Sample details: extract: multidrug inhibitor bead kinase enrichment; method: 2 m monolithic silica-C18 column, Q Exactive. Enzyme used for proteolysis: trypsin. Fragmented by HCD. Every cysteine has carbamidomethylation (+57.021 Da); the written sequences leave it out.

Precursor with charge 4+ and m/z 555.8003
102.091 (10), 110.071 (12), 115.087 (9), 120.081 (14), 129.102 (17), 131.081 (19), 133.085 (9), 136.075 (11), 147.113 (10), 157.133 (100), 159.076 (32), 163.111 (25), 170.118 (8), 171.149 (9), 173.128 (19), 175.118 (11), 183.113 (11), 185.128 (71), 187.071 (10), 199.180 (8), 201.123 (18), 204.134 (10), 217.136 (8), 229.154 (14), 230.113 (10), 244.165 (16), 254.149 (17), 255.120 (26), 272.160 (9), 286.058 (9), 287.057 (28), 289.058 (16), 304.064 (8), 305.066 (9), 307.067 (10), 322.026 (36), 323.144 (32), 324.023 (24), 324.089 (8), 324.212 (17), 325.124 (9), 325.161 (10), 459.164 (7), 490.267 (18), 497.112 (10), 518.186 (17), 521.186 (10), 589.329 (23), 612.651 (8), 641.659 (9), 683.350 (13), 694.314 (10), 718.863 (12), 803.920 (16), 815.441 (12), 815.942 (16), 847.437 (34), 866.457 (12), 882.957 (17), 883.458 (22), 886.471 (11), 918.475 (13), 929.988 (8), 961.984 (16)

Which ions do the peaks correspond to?
y1 +K (147.113); y2 +G (204.134); y6 (589.329); y12(2+) (683.350); y13(2+) +A (718.863); y15(2+) +GL (803.920); y16(2+) +S (847.437); y17(2+) +A (882.957); y18(2+) +A (918.475); y18(3+) (612.651); y19(2+) +S (961.984); y19(3+) (641.659); b2 +LA (185.128); y1-18 (129.102); y16-64(2+) (815.441); y18-64(2+) (886.471); y19-64(2+) (929.988); a2 (157.133); int. SAA (230.113); int. ALS-18 (254.149); int. ALS (272.160); Imm-H (110.071); y16-64(2+) iso1 (815.942); y17(2+) iso1 (883.458)

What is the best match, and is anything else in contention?
1. LALSAASGLAHLHM(+15.99)EIVGTQGK [99%]

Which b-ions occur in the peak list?
b2.